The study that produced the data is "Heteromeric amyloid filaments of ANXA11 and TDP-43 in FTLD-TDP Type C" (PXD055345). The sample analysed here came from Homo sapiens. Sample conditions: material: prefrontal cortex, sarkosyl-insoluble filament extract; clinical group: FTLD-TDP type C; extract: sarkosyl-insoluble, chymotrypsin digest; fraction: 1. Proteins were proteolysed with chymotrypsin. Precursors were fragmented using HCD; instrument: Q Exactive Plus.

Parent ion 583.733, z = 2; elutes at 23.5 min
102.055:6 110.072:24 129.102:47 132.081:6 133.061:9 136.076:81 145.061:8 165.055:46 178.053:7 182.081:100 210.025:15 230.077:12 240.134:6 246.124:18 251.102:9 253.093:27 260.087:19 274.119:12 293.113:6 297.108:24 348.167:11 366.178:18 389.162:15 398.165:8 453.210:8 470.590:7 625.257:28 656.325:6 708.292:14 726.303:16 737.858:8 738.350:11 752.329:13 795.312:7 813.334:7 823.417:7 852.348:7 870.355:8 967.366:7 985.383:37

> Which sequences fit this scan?
1) HDISGDTSGDY: confident

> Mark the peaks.
immonium H 110.072; immonium Y 136.076; int. SG 145.061; y1 182.081; b2 253.093; int. SGD 260.087; y2 297.108; b3-H2O 348.167; b3 366.178; b8-H2O^2 398.165; b4 453.210; b6 625.257; b7-H2O 708.292; b7 726.303; b8 813.334; b9-H2O 852.348; b9 870.355; b10-H2O 967.366; b10 985.383